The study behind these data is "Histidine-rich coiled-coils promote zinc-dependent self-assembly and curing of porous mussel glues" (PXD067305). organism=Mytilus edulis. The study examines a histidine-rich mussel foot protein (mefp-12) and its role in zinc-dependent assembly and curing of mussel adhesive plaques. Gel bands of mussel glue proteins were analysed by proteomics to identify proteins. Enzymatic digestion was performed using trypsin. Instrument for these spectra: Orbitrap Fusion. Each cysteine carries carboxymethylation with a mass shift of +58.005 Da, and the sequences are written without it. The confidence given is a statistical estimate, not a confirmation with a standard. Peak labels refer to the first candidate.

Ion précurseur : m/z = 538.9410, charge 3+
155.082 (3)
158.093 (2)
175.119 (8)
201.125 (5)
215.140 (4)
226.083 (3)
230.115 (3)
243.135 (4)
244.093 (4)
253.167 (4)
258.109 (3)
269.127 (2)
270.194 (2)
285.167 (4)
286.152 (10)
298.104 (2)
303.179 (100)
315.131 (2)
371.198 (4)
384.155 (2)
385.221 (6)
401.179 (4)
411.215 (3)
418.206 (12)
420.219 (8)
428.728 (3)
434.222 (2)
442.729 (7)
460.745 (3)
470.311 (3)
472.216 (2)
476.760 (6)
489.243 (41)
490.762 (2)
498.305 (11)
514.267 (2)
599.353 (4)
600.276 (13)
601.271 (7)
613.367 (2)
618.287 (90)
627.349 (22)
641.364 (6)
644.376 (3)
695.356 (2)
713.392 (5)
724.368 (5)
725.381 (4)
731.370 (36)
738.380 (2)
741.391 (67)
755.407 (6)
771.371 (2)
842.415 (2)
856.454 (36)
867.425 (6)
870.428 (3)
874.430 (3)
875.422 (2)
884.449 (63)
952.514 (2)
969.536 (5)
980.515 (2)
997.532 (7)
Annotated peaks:
y2	303.179
y5	618.287
b6	741.391
b7	884.449
y4	489.243
a7	856.454
y6	731.370
b5	627.349
y5-H2O	600.276
y3	418.206
b4	498.305
y2-NH3	286.152
y1	175.119
b7++	442.729
b8	997.532
b3	385.221
b7-NH3	867.425
b6-NH3	724.368
a8	969.536
a6	713.392
y3-NH3	401.179
internal EN	244.093
a5	599.353
b6++	371.198
internal LE-CO	215.140
y2-H2O	285.167
internal LE	243.135
b2-NH3	253.167
internal EN-H2O	226.083
y7	874.430
internal NE[+14.0157]	258.109
internal NE[+14.0157]-CO	230.115
a4	470.311
b8-NH3++	490.762
b2	270.194
b8-NH3	980.515
internal ADQ	315.131
internal RDLE	514.267
y1-NH3	158.093
y4-NH3	472.216
Proposed sequence: IRDLENE[+14.0157]LEADQR
Confidence in the match: 90%
Mods: methylation on E7
Matched intensity: 88%
Cleavages seen: 11 of 12
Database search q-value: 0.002
Protein: Paramyosin (MEDL_24660, A0A8S3RM96)
Location: 746-758
Taxon: Mytilus edulis
Residues whose order the peaks leave open: I1-R2